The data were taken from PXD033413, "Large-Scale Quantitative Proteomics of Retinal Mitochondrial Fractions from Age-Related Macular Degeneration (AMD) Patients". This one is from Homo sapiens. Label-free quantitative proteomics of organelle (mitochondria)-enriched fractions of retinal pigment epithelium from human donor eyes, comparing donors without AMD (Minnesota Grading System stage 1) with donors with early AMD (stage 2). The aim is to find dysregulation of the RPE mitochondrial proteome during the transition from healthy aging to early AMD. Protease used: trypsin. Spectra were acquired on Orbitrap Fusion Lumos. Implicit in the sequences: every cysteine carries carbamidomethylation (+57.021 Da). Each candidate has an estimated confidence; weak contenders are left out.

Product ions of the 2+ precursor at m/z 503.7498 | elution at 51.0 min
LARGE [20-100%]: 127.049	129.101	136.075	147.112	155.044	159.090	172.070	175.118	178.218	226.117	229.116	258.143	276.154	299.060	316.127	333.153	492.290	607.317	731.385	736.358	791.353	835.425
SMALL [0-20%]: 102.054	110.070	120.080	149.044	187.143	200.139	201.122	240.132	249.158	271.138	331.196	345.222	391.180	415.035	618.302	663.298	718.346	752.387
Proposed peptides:
1) GNVEDFGLR: 99%
Modified residues: none; Calculated monoisotopic mass: 1005.4880 Da; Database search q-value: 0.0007; Protein: Mitoguardin 1 (MIGA1, Q8NAN2); Species: Homo sapiens
Fragment matches: 736.358 is y6 | 607.317 is y5 | 172.070 is b2 | 492.290 is y4 | 835.425 is y7 | 155.044 is b2-NH3 | 175.118 is y1 | 229.116 is int VE | 345.222 is y3 | 201.122 is int VE-CO | 271.138 is b3 | 102.054 is imm(E) | 718.346 is y6-H2O | 120.080 is imm(F)